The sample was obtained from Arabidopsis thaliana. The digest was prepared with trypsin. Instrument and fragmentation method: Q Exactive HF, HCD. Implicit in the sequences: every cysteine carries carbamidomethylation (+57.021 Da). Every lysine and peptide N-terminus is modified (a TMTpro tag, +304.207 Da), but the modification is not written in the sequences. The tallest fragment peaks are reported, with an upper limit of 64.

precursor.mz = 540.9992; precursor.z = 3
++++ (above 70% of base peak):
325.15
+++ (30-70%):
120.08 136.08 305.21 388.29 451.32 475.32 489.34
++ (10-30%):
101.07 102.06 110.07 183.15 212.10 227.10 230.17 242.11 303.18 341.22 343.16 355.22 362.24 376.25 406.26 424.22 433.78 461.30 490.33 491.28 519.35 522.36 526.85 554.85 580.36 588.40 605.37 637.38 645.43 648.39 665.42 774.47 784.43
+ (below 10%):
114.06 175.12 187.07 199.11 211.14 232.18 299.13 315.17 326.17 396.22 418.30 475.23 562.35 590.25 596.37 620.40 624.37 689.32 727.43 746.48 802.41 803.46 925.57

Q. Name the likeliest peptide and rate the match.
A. AIVGEPIDAK
Confidence in the match: 99%

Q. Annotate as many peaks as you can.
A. 102.06 = imm E; 305.21 = intact tag; 376.25 = b1; 451.32 = y1; 489.34 = b2; 522.36 = y2; 588.40 = b3; 637.38 = y3; 645.43 = b4; 746.48 = a5; 774.47 = b5

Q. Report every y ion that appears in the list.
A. y1, y2 and y3.

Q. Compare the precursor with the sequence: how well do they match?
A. A theoretical m/z of 540.9987 puts the error at +0.9 ppm.

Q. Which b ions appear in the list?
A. b1, b2, b3, b4 and b5.

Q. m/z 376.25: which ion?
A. The ion b1 accounts for m/z 376.25: the first residue (A), charge 1+.